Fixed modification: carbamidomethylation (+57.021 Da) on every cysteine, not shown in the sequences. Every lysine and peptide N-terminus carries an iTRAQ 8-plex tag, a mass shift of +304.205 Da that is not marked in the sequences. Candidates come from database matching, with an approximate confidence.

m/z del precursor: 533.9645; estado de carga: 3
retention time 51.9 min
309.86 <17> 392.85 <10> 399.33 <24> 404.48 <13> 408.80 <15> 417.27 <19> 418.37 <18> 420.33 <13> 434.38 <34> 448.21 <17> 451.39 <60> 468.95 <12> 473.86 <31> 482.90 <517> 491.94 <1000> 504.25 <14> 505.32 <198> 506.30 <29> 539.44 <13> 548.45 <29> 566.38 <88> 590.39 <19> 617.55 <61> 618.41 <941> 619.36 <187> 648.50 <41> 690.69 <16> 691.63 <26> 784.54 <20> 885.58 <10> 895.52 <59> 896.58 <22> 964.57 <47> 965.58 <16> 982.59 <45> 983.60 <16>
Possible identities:
1) EALPTW[Dioxidation]DK (confidence 0.90)
Mods: dioxidation on W6
Formula: C58[13C]14H114N16[15N]2O22
Monoisotopic mass: 1598.8765 Da
Error: -3.0 ppm
Bonds covered: 5 of 7
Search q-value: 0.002
Measured neutral mass: 1598.872 Da
Fragment matches: 451.39 y1; 482.90 y5-H2O²⁺; 491.94 y5²⁺; 505.32 b2; 506.30 b2 13C; 566.38 y2; 618.41 b3; 619.36 b3 13C; 784.54 y3; 964.57 y5-H2O; 965.58 y5-H2O 13C; 982.59 y5; 983.60 y5 13C

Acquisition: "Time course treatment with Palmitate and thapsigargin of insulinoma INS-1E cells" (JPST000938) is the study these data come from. Derived from Rattus rattus. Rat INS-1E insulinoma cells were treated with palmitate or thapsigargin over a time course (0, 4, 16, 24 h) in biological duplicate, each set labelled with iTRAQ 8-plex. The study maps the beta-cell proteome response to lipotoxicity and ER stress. Experimental condition: material: INS-1E insulinoma cells; strain: INS-1E. The digesting enzyme was trypsin. Spectra from LTQ Orbitrap Velos, fragmentation method CID. Expect fragment mass errors of up to 0.5 m/z.